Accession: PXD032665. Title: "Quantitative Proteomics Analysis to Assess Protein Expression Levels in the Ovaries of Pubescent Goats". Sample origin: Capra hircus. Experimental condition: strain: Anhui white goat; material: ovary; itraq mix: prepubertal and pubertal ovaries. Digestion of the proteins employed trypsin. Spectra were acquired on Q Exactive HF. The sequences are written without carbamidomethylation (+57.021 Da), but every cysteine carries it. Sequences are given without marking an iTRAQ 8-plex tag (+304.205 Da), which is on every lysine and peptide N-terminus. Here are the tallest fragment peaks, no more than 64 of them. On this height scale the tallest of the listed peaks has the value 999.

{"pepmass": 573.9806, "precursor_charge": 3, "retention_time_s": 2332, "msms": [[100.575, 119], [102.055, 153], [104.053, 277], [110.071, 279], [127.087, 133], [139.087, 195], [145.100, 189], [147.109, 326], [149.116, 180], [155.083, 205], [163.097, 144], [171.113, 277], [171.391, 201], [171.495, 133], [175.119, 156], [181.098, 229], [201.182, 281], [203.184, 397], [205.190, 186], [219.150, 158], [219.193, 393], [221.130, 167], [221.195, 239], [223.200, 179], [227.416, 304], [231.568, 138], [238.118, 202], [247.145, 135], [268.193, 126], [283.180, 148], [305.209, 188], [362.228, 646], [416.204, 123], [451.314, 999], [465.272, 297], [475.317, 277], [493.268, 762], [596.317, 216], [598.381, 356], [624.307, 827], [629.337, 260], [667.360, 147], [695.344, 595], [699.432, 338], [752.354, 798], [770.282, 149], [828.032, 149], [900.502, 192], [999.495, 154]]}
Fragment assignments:
- y1, 451.31
- y2, 598.38
- y3, 699.43
- b1, 362.23
- b2, 493.27
- b3, 624.31
- b4, 695.34
- a2, 465.27
- a3, 596.32
- imm. M, 104.05
- intact tag, 305.21
Suggested sequence: GMMAGPTATFK
Confidence in the match: 0.99
Calculated mass: 1718.9309 Da
Mass error: -6.4 ppm
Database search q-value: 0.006
Protein: Cytokine-like nuclear factor N-PAC (GLYR1, A0A8C2QY60)
Taxon: Capra hircus
Observed mass: 1718.920 Da